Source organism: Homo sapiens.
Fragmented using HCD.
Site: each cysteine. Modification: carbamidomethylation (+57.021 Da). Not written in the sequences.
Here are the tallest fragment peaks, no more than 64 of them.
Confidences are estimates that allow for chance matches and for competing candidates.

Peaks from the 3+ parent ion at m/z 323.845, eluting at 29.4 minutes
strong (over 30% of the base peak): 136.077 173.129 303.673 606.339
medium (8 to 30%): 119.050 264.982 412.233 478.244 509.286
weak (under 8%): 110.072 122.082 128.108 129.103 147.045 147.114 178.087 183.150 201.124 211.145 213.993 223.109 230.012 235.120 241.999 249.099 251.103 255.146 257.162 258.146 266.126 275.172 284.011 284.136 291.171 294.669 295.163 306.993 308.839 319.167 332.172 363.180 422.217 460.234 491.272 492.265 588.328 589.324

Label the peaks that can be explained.
147.114 (y1 +K), 275.172 (y2 +Q), 412.233 (y3 +H), 509.286 (y4 +P), 255.146 (y4++), 606.339 (y5 +P), 303.673 (y5++), 251.103 (b2 +YS), 129.103 (y1-H2O), 257.162 (y2-H2O), 258.146 (y2-NH3), 491.272 (y4-H2O), 295.163 (y5-NH3++), 223.109 (a2), 173.129 (internal SL-CO), 183.150 (internal LP-CO), 201.124 (internal SL), 211.145 (internal LP), 235.120 (internal PH), 266.126 (internal HQ), 332.172 (internal PPH), 363.180 (internal PHQ), 460.234 (internal PPHQ), 110.072 (imm(H)), 136.077 (imm(Y))

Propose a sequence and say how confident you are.
#1 YSLPPHQK: secure, 99%

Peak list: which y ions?
y1, y2, y3, y4 and y5.